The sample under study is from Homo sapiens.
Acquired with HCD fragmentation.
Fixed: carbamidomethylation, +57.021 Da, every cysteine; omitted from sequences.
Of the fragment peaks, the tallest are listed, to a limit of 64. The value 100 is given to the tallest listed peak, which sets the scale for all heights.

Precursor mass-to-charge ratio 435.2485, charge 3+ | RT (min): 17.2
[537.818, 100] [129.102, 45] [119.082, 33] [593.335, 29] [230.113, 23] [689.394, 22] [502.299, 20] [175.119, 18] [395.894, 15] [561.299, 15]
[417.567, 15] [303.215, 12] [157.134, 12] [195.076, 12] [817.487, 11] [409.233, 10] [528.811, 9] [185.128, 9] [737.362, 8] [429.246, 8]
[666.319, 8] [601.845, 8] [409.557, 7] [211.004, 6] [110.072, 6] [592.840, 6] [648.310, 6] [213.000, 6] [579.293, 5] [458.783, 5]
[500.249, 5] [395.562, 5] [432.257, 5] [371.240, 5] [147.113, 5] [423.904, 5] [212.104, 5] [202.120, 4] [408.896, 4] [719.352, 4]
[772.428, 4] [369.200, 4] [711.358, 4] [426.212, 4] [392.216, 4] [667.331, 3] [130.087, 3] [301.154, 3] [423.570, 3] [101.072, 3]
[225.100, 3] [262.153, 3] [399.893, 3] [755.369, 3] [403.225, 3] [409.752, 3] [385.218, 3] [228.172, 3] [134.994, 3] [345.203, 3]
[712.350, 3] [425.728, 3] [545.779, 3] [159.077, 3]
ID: TQASVKKEEKR - 99%
PTMs: none | Molecular formula: C54H98N18O19 | Bonds covered: 10 of 10 | From protein: SAFB-like transcription modulator (SLTM, Q9NWH9) | Protein positions: 495-505 | Species: Homo sapiens
Peak labels: imm. Q (101.072), int. AS (159.077), y1 (175.119), a2 (202.120), b2-H2O (212.104), int. VK (228.172), b2 (230.113), b3 (301.154), y2 (303.215), y5^2 (345.203), prec-H2O^3 (429.246), y3 (432.257), y7^2 (458.783), y8^2 (502.299), y9-H2O^2 (528.811), y9^2 (537.818), y4 (561.299), y10-H2O^2 (592.840), y10-NH3^2 (593.335), y10^2 (601.845), y5 (689.394), y6 (817.487)